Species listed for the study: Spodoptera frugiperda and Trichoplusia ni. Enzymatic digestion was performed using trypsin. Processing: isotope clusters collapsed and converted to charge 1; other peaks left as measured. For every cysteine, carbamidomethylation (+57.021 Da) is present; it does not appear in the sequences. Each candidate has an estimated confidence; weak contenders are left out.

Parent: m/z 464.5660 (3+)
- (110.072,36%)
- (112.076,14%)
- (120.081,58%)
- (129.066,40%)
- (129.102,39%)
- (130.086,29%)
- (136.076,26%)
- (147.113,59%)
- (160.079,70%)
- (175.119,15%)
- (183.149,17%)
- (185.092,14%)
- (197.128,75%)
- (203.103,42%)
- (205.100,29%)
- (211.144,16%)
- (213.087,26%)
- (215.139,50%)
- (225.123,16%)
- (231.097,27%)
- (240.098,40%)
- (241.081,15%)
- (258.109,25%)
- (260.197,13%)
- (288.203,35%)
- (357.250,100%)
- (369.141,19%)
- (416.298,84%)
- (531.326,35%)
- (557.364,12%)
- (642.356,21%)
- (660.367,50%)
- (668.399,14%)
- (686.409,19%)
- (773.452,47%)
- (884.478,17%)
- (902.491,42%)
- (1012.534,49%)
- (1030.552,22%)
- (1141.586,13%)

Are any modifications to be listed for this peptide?
No reportable modification.

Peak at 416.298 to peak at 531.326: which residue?
The interval measures 115.028 and matches aspartate (D), residue mass 115.027.

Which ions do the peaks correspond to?
129.102 -> y1-H2O, 130.086 -> y1-NH3, 147.113 -> y1, 205.100 -> a2, 416.298 -> y3, 531.326 -> y4, 642.356 -> y5-H2O, 660.367 -> y5, 773.452 -> y6, 884.478 -> y7-H2O, 902.491 -> y7, 1012.534 -> y8-H2O, 1030.552 -> y8, 1141.586 -> y9-H2O

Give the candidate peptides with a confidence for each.
MTEQELEDLRK
Est. probability: 0.99